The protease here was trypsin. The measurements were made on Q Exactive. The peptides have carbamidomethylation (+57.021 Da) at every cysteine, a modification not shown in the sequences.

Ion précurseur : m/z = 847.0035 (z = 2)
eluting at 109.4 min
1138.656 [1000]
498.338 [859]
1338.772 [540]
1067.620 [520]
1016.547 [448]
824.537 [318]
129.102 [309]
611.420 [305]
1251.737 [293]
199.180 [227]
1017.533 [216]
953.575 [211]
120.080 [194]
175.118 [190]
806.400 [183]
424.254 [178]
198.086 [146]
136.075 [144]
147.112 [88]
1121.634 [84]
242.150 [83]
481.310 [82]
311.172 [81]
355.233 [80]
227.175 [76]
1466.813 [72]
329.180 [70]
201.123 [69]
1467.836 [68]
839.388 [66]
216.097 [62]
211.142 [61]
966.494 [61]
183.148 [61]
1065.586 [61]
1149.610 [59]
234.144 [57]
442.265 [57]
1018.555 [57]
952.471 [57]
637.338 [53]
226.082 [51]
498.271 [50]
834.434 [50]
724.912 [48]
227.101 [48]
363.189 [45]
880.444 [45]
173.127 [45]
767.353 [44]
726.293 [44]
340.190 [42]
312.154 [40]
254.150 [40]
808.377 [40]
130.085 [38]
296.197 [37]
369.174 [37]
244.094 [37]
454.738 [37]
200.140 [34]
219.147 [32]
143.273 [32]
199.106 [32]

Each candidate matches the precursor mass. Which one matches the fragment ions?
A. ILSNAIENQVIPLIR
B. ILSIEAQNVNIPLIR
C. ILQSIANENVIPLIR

C, ILQSIANENVIPLIR. Totals of matched b and y ions: 5 for A, 6 for B and 12 for C.

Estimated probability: 99%
Matched peaks: 175.118 y1 | 498.338 y4 | 611.420 y5 | 824.537 y7 | 953.575 y8 | 1067.620 y9 | 1138.656 y10 | 1251.737 y11 | 1338.772 y12 | 227.175 b2 | 355.233 b3 | 442.265 b4 | 481.310 y4-NH3 | 1121.634 y10-NH3 | 724.912 y13-H2O 2+ | 424.254 b4-H2O | 966.494 b9-NH3 | 199.180 a2 | 173.127 int. SI-CO | 183.148 int. IP-CO | 198.086 int. QS-H2O | 201.123 int. SI | 211.142 int. IP | 216.097 int. QS | 226.082 int. NE-H2O | 242.150 int. LQ | 244.094 int. NE | 311.172 int. LQS-H2O | 329.180 int. LQS